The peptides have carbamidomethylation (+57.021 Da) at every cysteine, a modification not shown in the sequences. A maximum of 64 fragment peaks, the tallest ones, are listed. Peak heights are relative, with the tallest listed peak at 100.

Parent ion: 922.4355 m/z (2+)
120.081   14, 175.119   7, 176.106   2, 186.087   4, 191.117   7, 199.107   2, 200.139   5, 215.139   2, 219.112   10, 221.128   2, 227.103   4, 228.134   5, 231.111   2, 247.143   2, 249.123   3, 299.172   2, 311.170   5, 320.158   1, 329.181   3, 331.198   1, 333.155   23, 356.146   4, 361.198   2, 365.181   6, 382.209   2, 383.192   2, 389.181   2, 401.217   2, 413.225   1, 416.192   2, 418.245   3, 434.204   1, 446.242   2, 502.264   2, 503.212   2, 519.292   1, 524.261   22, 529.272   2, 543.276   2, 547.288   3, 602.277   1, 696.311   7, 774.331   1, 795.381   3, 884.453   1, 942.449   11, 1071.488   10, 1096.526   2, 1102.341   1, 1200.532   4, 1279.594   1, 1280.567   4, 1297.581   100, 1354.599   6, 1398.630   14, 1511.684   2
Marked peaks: 175.119 [y1 +R] | 361.198 [y2 +W] | 524.261 [y3 +Y] | 696.311 [y5 +GD] | 795.381 [y6 +V] | 942.449 [y7 +F] | 1071.488 [y8 +E] | 1200.532 [y9 +E] | 1297.581 [y10 +P] | 1398.630 [y11 +T] | 219.112 [b2 +FA] | 333.155 [b3 +N] | 446.242 [b4 +L] | 547.288 [b5 +T] | 1280.567 [y10-17] | 529.272 [b5-18] | 191.117 [a2] | 418.245 [a4] | 519.292 [a5] | 186.087 [int. AN] | 199.107 [int. TP] | 200.139 [int. NL-28] | 215.139 [int. LT] | 227.103 [int. PE] | 228.134 [int. NL] | 247.143 [int. FV] | 299.172 [int. ANL] | 311.170 [int. NLT-18] | 329.181 [int. NLT] | 356.146 [int. PEE] | 503.212 [int. PEEF] | 602.277 [int. PEEFV] | 120.081 [F immonium]
Match: FANLTPEEFVGDYWR [confident, 99%]
Monoisotopic mass: 1842.8577 Da
Explained intensity: 86%
Bond coverage: 12 of 14
Observed mass: 1842.856 Da

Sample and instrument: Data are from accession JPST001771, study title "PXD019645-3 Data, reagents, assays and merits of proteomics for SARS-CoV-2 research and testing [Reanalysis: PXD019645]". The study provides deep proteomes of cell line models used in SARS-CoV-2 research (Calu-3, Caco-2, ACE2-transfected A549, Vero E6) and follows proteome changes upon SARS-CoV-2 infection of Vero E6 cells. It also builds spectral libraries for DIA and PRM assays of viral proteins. Experimental condition: material: cells. Digest: trypsin. For these measurements the instrument was Orbitrap Fusion Lumos.